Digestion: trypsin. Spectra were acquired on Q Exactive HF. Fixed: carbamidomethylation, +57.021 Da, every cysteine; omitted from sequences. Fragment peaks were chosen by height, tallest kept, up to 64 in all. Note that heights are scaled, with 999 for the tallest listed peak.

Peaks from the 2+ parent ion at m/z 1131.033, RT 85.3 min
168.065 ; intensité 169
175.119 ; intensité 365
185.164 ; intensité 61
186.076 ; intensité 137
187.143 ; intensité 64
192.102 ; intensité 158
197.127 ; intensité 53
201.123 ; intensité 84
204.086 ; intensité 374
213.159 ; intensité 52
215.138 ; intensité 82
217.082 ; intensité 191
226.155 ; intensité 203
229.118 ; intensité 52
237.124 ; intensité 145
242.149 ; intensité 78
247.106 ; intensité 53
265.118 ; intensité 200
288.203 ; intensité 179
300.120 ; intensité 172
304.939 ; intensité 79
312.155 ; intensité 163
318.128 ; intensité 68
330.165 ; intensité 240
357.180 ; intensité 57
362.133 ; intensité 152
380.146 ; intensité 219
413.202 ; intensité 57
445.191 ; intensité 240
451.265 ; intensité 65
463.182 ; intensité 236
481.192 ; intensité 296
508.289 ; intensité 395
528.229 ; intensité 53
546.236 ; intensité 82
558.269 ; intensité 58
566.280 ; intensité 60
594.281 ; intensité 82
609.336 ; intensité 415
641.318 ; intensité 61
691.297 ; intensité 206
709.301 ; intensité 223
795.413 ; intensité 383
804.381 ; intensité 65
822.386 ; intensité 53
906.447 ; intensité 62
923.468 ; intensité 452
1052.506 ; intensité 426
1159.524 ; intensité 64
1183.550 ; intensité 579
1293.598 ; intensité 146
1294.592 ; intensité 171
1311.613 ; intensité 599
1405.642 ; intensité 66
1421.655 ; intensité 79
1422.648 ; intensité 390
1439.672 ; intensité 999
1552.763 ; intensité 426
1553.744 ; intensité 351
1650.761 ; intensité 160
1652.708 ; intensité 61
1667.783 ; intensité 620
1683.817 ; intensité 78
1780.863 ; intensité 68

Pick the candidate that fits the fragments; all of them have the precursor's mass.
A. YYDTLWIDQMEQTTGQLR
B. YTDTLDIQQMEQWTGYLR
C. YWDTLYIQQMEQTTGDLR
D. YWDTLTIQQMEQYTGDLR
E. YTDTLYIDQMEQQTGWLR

B fits best. A count of matched b and y ions gives 2 for A, 21 for B, 2 for C, 2 for D and 8 for E.

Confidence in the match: almost certain, 99%
Peak assignments: y11 (1439.672), y13 (1667.783), y10 (1311.613), y9 (1183.550), y7 (923.468), y8 (1052.506), y12 (1552.763), y5 (609.336), y4 (508.289), y11-NH3 (1422.648), y6 (795.413), y1 (175.119), b4 (481.192), int DTL (330.165), int DTLD (445.191), b4-H2O (463.182), b6 (709.301), b3 (380.146), b6-H2O (691.297), b2 (265.118), int TD (217.082), y2 (288.203), int TDT-H2O (300.120), y10-NH3 (1294.592), int DTL-H2O (312.155), y13-NH3 (1650.761), b3-H2O (362.133), y10-H2O (1293.598), a2 (237.124), int LD-CO (201.123), int TL (215.138), b5 (594.281), y11-H2O (1421.655), int IQ (242.149), y14 (1780.863), int TDT (318.128), b7-H2O (804.381), y3 (451.265), int TL-CO (187.143), y7-NH3 (906.447), b13 (1652.708), a5 (566.280), b2-H2O (247.106), b7 (822.386), int TL-H2O (197.127), int LD (229.118)